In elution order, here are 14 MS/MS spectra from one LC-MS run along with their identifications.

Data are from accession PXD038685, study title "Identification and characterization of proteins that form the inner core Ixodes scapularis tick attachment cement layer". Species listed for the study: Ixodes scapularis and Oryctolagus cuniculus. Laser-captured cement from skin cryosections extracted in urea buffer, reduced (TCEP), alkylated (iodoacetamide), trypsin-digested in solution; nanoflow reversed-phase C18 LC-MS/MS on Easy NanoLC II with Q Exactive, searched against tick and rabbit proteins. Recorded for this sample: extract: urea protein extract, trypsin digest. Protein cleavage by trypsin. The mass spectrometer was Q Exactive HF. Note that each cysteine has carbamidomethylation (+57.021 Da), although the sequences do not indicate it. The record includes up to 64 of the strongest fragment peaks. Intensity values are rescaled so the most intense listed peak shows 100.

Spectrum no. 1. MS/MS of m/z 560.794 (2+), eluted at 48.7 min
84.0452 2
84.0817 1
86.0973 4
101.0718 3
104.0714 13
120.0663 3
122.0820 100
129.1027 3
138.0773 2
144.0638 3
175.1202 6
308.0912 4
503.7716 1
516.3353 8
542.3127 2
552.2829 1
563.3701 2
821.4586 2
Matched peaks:
175.1202: y1 +R
563.3701: y4 +FLK
821.4586: y6 +EE
503.7716: y8^2 +GQ
552.2829: p-17^2
84.0452: immonium E-18
84.0817: immonium K-17
86.0973: immonium L/I
101.0718: immonium Q
What it could be: {"NGQEEFLKR": "90%"}
Elemental formula: C48H77N15O16 | Organism: Ixodes scapularis

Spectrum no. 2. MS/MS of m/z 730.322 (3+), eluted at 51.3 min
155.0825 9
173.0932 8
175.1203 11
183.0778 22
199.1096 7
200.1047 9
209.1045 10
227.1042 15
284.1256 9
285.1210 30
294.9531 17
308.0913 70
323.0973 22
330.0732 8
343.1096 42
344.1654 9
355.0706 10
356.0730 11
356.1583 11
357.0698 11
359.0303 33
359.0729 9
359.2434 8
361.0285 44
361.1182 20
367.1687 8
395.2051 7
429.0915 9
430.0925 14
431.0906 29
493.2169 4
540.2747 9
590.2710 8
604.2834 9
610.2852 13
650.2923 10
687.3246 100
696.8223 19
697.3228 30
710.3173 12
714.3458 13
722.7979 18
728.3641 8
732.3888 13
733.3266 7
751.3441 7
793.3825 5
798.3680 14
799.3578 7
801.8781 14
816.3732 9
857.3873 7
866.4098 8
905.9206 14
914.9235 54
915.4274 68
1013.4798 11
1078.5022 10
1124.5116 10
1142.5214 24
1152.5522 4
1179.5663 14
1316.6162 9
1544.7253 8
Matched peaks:
285.1210: y2 +HE
356.1583: y3 +A
493.2169: y4 +H
590.2710: y5 +P
687.3246: y6 +P
344.1654: y6^2
816.3732: y7 +E
915.4274: y8 +V
1078.5022: y9 +Y
1179.5663: y10 +T
1316.6162: y11 +H
801.8781: y15^2
914.9235: y17^2 +PE
610.2852: y17^3
361.1182: b3 +EAC
798.3680: y7-18
857.3873: y16-18^2
905.9206: y17-18^2
183.0778: b2-18
343.1096: b3-18
173.0932: a2
199.1096: internal-PE-28
209.1045: internal-AH
227.1042: internal-PE
284.1256: internal-PEG
540.2747: internal-PPHAH
What it could be: {"EACPEGSAAHTYVEPPHAHE": "99%"}
Elemental formula: C93H133N27O33S

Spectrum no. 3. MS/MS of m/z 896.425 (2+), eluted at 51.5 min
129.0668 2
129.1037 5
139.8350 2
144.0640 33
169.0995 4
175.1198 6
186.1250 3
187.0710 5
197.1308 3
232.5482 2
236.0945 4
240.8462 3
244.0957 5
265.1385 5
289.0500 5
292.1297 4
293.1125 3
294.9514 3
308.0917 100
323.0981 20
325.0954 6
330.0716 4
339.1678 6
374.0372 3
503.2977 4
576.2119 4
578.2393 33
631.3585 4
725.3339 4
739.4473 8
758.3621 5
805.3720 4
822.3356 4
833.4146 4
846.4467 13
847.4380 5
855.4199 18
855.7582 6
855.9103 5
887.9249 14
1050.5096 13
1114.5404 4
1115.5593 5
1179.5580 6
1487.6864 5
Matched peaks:
175.1198: y1 +R
503.2977: y4 +NLT
631.3585: y5 +Q
846.4467: y7 +SQ
1050.5096: y9 +GM[+15.9949]
1179.5580: y10 +E
1115.5593: y10-64
339.1678: b3-17
887.9249: p-17^2
What it could be: {"QLNEQEGM[+15.9949]SQQNLTR": "90%"}
Elemental formula: C70H118N24O29S

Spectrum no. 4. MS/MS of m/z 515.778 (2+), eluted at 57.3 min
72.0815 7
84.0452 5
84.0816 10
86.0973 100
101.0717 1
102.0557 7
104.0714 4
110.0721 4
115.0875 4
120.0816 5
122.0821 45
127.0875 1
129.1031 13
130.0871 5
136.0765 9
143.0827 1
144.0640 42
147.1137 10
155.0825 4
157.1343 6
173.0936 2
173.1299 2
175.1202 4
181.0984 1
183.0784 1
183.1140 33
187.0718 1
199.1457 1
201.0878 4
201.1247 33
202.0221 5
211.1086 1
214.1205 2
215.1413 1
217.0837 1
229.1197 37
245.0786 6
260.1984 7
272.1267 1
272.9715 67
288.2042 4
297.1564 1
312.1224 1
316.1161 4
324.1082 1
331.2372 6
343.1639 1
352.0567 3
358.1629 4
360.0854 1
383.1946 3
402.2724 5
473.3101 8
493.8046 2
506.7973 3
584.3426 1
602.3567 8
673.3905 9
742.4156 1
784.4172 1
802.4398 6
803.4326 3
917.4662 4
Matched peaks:
147.1137: y1 +K
260.1984: y2 +L
331.2372: y3 +A
402.2724: y4 +A
473.3101: y5 +A
602.3567: y6 +E
673.3905: y7 +A
802.4398: y8 +E
917.4662: y9 +D
229.1197: b2 +LD
358.1629: b3 +E
129.1031: y1-18
130.0871: y1-17
584.3426: y6-18
784.4172: y8-18
211.1086: b2-18
201.1247: a2
115.0875: internal-AA-28
143.0827: internal-AA
173.0936: internal-EA-28
183.0784: internal-EA-18
201.0878: internal-EA
214.1205: internal-AAA
217.0837: internal-DE-28
245.0786: internal-DE
272.1267: internal-AEA
316.1161: internal-DEA
343.1639: internal-AEAA
84.0452: immonium E-18
84.0816: immonium K-17
86.0973: immonium L/I
102.0557: immonium E
What it could be: {"LDEAEAAALK": "99%"}
Elemental formula: C44H75N11O17

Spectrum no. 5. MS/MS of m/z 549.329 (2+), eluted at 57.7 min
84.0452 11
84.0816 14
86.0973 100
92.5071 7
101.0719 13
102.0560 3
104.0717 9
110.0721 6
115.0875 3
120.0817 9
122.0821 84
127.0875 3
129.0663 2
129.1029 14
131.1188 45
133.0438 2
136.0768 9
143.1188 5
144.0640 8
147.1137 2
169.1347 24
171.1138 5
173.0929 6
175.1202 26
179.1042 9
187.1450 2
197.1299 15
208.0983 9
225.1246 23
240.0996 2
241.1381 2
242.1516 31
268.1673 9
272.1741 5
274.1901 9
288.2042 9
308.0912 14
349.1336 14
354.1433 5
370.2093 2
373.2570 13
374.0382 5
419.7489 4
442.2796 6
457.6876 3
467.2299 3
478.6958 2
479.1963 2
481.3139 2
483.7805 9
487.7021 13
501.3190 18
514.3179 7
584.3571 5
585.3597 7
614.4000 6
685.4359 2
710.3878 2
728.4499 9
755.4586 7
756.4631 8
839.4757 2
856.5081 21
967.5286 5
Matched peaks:
175.1202: y1 +R
274.1901: y2 +V
373.2570: y3 +V
501.3190: y4 +Q
614.4000: y5 +L
728.4499: y6 +N
856.5081: y7 +Q
242.1516: b2 +LQ
370.2093: b3 +Q
839.4757: y7-17
967.5286: y8-17
225.1246: b2-17
467.2299: b4-17
84.0452: immonium Q-17
86.0973: immonium L/I
101.0719: immonium Q
What it could be: {"LQQNLQVVR": "99%"}
Elemental formula: C47H84N16O14

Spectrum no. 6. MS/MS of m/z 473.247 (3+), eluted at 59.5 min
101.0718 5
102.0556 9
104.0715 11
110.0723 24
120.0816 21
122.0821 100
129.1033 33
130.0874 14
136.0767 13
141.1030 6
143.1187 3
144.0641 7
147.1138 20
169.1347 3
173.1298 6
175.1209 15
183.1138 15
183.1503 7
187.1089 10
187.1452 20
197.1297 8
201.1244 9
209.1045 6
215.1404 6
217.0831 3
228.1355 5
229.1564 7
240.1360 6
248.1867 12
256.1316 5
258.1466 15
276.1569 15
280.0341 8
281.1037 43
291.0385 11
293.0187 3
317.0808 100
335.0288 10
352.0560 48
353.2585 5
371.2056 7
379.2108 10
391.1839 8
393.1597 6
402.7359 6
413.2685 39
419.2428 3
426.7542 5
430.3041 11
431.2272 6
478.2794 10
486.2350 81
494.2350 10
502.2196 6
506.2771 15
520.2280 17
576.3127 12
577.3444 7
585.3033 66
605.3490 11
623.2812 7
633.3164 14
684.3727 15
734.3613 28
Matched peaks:
147.1138: y1 +K
276.1569: y2 +E
520.2280: y4 +DE
633.3164: y5 +L
187.1089: b2 +VS
129.1033: y1-18
130.0874: y1-17
258.1466: y2-18
502.2196: y4-18
102.0556: immonium E
What it could be: {"VSRLEAELDEEK": "90%"}
Elemental formula: C59H100N16O24 | Organism: Oryctolagus cuniculus

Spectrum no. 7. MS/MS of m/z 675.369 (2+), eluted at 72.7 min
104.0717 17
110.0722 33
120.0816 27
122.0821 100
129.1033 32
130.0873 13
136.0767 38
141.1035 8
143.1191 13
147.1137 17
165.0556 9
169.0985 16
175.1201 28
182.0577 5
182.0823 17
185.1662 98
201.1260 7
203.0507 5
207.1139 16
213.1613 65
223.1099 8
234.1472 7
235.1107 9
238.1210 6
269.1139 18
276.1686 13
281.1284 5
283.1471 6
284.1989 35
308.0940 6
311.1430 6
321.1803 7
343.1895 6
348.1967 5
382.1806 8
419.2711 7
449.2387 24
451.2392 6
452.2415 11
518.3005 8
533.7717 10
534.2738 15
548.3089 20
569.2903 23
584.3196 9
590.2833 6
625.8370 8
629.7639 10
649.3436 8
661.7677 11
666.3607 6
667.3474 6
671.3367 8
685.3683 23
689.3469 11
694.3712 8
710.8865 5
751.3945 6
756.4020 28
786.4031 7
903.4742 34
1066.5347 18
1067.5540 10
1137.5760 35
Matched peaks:
147.1137: y1 +K
234.1472: y2 +S
321.1803: y3 +S
449.2387: y5 +GA
548.3089: y6 +V
685.3683: y7 +H
343.1895: y7^2
756.4020: y8 +A
903.4742: y9 +F
452.2415: y9^2
1066.5347: y10 +Y
533.7717: y10^2
1137.5760: y11 +A
569.2903: y11^2
625.8370: y12^2 +I
213.1613: b2 +VI
284.1989: b3 +A
129.1033: y1-18
130.0873: y1-17
185.1662: a2
666.3607: p-18^2
207.1139: internal-AY-28
235.1107: internal-AY
283.1471: internal-YF-28
311.1430: internal-YF
348.1967: internal-IAY
382.1806: internal-AYF
110.0722: immonium H
120.0816: immonium F
136.0767: immonium Y
What it could be: {"VIAYFAHVGASSK": "99%"}
Elemental formula: C63H96N16O17

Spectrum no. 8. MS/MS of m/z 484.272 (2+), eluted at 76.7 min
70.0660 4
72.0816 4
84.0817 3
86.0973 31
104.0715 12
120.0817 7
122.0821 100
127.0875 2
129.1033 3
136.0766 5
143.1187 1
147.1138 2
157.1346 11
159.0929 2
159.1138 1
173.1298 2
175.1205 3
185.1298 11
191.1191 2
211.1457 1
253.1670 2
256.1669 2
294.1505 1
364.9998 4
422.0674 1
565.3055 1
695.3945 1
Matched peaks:
147.1138: y1 +K
294.1505: y2 +M[+15.9949]
565.3055: y5 +TAV
185.1298: b2 +IA
256.1669: b3 +A
129.1033: y1-18
157.1346: a2
72.0816: immonium V
84.0817: immonium K-17
86.0973: immonium L/I
120.0817: immonium F
What it could be: {"IAAFTAVM[+15.9949]K": "99%"}
Elemental formula: C44H74N10O12S | Organism: Ixodes scapularis

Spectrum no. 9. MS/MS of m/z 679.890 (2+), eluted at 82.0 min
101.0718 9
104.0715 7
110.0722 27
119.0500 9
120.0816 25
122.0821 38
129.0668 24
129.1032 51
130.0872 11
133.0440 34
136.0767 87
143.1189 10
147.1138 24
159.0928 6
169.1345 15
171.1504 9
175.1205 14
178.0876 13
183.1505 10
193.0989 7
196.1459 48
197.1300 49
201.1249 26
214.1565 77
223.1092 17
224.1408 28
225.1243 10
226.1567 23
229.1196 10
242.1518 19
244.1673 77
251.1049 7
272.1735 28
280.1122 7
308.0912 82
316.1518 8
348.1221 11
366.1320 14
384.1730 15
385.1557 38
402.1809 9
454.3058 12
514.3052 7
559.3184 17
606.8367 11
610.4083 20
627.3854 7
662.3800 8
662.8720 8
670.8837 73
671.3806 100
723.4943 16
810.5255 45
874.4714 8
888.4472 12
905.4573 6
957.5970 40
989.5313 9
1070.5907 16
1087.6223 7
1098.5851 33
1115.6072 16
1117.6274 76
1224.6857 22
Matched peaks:
147.1138: y1 +K
244.1673: y2 +P
454.3058: y4 +PL
610.4083: y5 +R
723.4943: y6 +I
810.5255: y7 +S
957.5970: y8 +F
1117.6274: y9 +C
559.3184: y9^2
242.1518: b2 +QI
402.1809: b3 +C
1115.6072: b9
606.8367: b10^2 +P
129.1032: y1-18
130.0872: y1-17
226.1567: y2-18
224.1408: b2-18
225.1243: b2-17
384.1730: b3-18
385.1557: b3-17
888.4472: b7-17
1098.5851: b9-17
101.0718: a1
214.1565: a2
1087.6223: a9
670.8837: p-18^2
671.3806: p-17^2
201.1249: internal-SI
120.0816: immonium F
133.0440: immonium C(cam)
What it could be: {"QICFSIRPLPK": "99%"}
Elemental formula: C62H103N17O15S

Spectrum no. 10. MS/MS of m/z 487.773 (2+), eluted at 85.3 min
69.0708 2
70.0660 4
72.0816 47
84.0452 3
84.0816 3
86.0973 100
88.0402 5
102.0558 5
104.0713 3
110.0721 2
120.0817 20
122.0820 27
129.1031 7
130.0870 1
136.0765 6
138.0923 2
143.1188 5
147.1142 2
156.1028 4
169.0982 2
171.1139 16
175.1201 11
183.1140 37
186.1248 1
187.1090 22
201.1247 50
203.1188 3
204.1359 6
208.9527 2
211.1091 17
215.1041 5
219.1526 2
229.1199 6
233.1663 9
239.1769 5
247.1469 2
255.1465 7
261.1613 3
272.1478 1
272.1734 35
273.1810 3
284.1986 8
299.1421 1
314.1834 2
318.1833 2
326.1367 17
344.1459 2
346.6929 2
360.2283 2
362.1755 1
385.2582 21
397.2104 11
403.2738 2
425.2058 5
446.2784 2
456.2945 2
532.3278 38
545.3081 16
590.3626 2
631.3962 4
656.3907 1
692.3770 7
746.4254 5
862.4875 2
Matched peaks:
175.1201: y1 +R
272.1734: y2 +P
385.2582: y3 +L
532.3278: y4 +F
631.3962: y5 +V
746.4254: y6 +D
229.1199: b2 +EV
344.1459: b3 +D
255.1465: y2-17
211.1091: b2-18
326.1367: b3-18
425.2058: b4-18
102.0558: a1
201.1247: a2
187.1090: internal-VD-28
215.1041: internal-VD
219.1526: internal-VF-28
233.1663: internal-FL-28
247.1469: internal-VF
261.1613: internal-FL
360.2283: internal-VFL
362.1755: internal-DVF
70.0660: immonium P
72.0816: immonium V
84.0452: immonium E-18
86.0973: immonium L/I
88.0402: immonium D
120.0817: immonium F
What it could be: {"EVDVFLPR": "99%"}
Elemental formula: C45H71N11O13

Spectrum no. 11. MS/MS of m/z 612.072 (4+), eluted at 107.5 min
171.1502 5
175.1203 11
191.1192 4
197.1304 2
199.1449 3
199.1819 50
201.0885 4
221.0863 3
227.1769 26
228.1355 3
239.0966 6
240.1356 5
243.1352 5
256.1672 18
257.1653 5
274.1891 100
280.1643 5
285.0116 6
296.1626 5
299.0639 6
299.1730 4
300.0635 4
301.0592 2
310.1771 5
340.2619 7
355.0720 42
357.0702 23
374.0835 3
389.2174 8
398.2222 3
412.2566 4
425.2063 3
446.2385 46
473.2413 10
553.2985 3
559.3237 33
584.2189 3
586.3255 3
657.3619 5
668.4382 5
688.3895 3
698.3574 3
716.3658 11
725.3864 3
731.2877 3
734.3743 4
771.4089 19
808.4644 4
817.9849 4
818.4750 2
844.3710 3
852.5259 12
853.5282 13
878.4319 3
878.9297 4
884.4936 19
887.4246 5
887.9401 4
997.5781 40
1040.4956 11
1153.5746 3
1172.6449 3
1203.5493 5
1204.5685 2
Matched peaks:
175.1203: y1 +R
274.1891: y2 +V
389.2174: y3 +D
446.2385: y4 +G
559.3237: y5 +I
280.1643: y5^2
201.0885: b2 +EA
734.3743: b6
257.1653: y2-17
296.1626: b3-18
425.2063: b4-18
553.2985: b5-18
716.3658: b6-18
1172.6449: b10-18
878.4319: b15-18^2
878.9297: b15-17^2
398.2222: internal-LFH
725.3864: internal-PVLFHM
What it could be: {"EALEKYPVLFHMEEGIIGDVR": "90%"}
Elemental formula: C111H173N27O33S | Organism: Ixodes scapularis

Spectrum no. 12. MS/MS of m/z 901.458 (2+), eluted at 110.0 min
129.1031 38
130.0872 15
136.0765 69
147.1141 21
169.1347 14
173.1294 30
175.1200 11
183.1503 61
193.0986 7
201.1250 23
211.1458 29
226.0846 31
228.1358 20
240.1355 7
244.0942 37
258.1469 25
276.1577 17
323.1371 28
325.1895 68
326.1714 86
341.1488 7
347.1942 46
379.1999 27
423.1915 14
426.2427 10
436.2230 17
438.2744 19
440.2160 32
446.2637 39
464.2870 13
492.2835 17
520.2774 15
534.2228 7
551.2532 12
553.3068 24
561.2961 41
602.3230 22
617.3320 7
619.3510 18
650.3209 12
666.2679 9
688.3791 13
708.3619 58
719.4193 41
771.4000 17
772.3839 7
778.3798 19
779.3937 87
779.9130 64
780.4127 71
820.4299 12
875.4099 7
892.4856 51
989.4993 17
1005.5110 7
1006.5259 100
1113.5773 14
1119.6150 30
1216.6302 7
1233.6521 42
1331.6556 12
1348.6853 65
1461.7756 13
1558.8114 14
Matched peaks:
147.1141: y1 +K
276.1577: y2 +E
347.1942: y3 +A
446.2637: y4 +V
561.2961: y5 +D
708.3619: y6 +F
779.3937: y7 +A
892.4856: y8 +L
1006.5259: y9 +N
1119.6150: y10 +L
1233.6521: y11 +N
617.3320: y11^2
1348.6853: y12 +D
1461.7756: y13 +L
1558.8114: y14 +P
779.9130: y14^2
244.0942: b2 +EN
341.1488: b3 +P
129.1031: y1-18
130.0872: y1-17
258.1469: y2-18
989.4993: y9-17
1216.6302: y11-17
1331.6556: y12-17
771.4000: y14-17^2
226.0846: b2-18
323.1371: b3-18
436.2230: b4-18
551.2532: b5-18
778.3798: b7-18
1005.5110: b9-18
183.1503: internal-PL-28
211.1458: internal-PL
228.1358: internal-NL
325.1895: internal-NPL
326.1714: internal-PLD
440.2160: internal-NPLD
780.4127: y14^2 iso1
What it could be: {"ENPLDNLNLAFDVAEK": "99%"}
Elemental formula: C79H124N20O28

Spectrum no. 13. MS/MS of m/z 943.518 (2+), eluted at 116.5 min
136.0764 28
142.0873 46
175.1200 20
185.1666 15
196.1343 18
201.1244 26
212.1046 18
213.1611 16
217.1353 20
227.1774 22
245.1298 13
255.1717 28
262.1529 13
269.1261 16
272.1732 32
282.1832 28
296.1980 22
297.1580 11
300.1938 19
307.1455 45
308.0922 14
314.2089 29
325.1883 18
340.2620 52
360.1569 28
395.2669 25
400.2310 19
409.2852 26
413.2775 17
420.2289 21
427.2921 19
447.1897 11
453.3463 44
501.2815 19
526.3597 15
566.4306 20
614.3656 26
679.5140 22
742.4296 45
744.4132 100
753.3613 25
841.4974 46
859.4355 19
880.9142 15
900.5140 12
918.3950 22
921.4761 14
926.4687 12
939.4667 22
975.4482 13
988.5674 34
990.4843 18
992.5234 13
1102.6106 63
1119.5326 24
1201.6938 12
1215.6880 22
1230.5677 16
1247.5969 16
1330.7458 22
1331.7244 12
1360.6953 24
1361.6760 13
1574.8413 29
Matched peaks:
307.1455: y2 +CK
420.2289: y3 +I
744.4132: y6 +PNL
859.4355: y7 +D
990.4843: y8 +M
1119.5326: y9 +E
1247.5969: y10 +Q
213.1611: b2 +LV
300.1938: b3 +S
413.2775: b4 +L
526.3597: b5 +L
1230.5677: y10-17
282.1832: b3-18
395.2669: b4-18
185.1666: a2
296.1980: internal-SLL-18
314.2089: internal-SLL
325.1883: internal-PNL
340.2620: internal-LLL
427.2921: internal-SLLL
What it could be: {"LVSLLLQEMDPNLICK": "99%"}
Elemental formula: C83H144N20O25S2

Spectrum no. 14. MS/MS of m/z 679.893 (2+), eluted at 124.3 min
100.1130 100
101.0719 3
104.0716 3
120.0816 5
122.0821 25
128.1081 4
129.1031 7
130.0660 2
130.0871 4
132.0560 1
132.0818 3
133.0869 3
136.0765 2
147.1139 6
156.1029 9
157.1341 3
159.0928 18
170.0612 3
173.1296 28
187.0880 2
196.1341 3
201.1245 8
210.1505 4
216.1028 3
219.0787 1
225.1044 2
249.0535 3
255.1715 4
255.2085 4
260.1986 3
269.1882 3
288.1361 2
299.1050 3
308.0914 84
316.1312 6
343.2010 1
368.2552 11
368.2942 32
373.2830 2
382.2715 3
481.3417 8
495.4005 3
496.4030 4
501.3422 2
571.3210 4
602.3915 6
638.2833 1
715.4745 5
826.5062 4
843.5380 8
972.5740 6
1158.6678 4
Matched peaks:
147.1139: y1 +K
260.1986: y2 +L
373.2830: y3 +L
501.3422: y4 +Q
602.3915: y5 +T
715.4745: y6 +L
843.5380: y7 +Q
972.5740: y8 +E
1158.6678: y9 +W
201.1245: b2 +TV
129.1031: y1-18
130.0871: y1-17
826.5062: y7-17
571.3210: y9-17^2
173.1296: a2
343.2010: internal-QLT
101.0719: immonium Q
159.0928: immonium W
What it could be: {"TVWEQLTQLLK": "99%"}
Elemental formula: C63H103N15O18